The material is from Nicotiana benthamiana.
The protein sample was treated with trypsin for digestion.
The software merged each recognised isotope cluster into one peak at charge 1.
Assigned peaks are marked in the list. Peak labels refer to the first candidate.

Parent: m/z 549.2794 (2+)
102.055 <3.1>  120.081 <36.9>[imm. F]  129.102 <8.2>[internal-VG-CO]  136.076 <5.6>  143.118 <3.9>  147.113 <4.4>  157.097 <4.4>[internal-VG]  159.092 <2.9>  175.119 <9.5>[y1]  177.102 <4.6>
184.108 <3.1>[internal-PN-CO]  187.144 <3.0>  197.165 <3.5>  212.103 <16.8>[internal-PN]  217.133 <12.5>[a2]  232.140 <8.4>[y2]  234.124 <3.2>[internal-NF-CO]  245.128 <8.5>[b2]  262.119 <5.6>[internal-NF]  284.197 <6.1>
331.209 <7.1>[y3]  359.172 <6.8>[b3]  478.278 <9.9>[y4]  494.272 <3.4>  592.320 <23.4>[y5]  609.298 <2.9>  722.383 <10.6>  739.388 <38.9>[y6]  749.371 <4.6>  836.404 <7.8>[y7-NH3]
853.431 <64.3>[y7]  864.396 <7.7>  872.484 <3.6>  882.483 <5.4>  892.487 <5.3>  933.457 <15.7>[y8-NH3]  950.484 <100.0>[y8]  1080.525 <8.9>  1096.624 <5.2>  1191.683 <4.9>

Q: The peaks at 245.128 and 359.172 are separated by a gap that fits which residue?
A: The gap comes to 114.044. The residue that fits is asparagine (N), residue mass 114.043.

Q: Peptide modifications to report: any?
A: No, nothing to report.

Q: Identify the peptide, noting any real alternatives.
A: {"FPNFNFVGR": "99%"}

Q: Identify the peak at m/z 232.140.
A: The peak at m/z 232.140 is y2: the last 2 residues (GR), charge 1+.

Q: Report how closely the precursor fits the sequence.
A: By calculation the m/z is 549.2800, which means an error of -1.1 ppm.

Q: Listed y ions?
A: y1, y2, y3, y4, y5, y6, y7 and y8.